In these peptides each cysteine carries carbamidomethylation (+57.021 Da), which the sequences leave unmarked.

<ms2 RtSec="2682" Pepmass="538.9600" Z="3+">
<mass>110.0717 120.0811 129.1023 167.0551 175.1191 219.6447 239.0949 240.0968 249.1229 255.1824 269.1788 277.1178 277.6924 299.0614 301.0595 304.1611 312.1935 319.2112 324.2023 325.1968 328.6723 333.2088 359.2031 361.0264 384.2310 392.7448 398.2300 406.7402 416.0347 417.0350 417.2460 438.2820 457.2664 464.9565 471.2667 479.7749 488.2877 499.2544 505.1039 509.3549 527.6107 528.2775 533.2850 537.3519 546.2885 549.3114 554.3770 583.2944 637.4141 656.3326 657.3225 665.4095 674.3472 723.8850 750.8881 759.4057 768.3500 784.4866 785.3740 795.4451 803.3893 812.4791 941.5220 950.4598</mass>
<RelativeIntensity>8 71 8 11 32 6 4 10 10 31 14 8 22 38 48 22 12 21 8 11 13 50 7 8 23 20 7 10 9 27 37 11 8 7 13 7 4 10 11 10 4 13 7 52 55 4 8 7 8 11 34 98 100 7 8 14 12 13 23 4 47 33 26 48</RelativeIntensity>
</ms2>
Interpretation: APRLVQFEQEIER
Posterior probability: 99%
PTMs: none
Elemental formula: C71H115N21O22
Backbone bonds with an ion: 11 of 12
Taxon: Homo sapiens
Observed mass: 1613.858 Da
Fragment annotation: 674.35 is y5, 665.41 is b6, 120.08 is F immonium, 546.29 is y4, 537.35 is b5, 333.21 is b6++, 950.46 is y7, 803.39 is y6, 417.25 is y3, 657.32 is y5-NH3, 812.48 is b7, 175.12 is y1, 941.52 is b8, 785.37 is y6-H2O, 304.16 is y2, 269.18 is b5++, 471.27 is b8++, 328.67 is y5-H2O++, 784.49 is a7, 528.28 is y4-H2O, 438.28 is b4, 325.20 is b3, 656.33 is y5-H2O, 509.35 is a5, 249.12 is int FE-CO, 406.74 is b7++, 277.12 is int FE, 637.41 is a6, 324.20 is b6-H2O++, 533.29 is p-NH3+++, 723.89 is y11++, 398.23 is b7-NH3++, 219.64 is b4++, 488.29 is int LVQF, 795.45 is b7-NH3

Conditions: Sample source (organism): Homo sapiens. Frag. method: HCD.